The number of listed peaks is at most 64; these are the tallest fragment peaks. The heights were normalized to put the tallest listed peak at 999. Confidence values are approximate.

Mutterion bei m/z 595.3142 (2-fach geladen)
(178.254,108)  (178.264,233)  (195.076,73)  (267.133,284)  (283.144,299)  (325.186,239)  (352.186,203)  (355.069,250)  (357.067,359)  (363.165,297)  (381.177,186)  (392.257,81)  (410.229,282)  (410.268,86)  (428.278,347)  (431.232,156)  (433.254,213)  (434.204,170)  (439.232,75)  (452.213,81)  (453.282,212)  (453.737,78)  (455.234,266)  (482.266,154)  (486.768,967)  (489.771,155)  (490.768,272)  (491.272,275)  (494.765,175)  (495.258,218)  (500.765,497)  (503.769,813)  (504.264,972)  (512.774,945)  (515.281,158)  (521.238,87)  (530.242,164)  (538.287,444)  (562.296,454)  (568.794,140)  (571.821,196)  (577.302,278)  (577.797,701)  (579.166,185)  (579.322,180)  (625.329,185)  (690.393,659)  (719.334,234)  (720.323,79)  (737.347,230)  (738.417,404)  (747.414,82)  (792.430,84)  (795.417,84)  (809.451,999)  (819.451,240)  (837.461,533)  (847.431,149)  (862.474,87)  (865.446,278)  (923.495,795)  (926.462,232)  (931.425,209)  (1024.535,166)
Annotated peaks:
267.13,y2
381.18,y3
452.21,y4
737.35,y7
865.45,y8
489.77,y9++
538.29,y10++
325.19,b3
453.28,b4
625.33,b6
738.42,b7
809.45,b8
923.50,b9
1024.54,b10
512.77,b10++
363.17,y3-H2O
434.20,y4-H2O
719.33,y7-H2O
720.32,y7-NH3
847.43,y8-H2O
195.08,b2-NH3
792.43,b8-NH3
453.74,b9-NH3++
503.77,b10-H2O++
504.26,b10-NH3++
Possible peptides: {"NPLKGDLANTF": "99%"}
Elemental formula: C53H84N14O17
Monoisotopic mass: 1188.6139 Da
Intensity explained: 46%
Backbone bonds with an ion: 9 of 10
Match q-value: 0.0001
From protein: All-trans retinoic acid-induced differentiation factor (ATRAID, Q6UW56)
Residues: 103-113
Taxon: Homo sapiens
Precursor neutral mass: 1188.614 Da
Order not fixed by the main ion series: G5-D6
Likely also present: RYLEKFYGL/2 at m/z 594.83, with y3 352.19, b3 433.25, b4 562.30, b5 690.39, b6 837.46

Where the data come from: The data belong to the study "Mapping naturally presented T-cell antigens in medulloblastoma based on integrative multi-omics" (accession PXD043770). The sample was obtained from Homo sapiens. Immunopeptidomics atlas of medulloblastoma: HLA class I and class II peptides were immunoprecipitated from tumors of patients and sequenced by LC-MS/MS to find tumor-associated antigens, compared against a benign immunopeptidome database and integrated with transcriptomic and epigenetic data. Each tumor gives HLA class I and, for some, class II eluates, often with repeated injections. The sample: material: brain tumor tissue; clinical group: medulloblastoma; extract: HLA class I immunoprecipitation (W6/32). Take into account that no protease digestion was applied to these peptides. Instrument = Orbitrap Fusion Lumos; fragmentation = CID.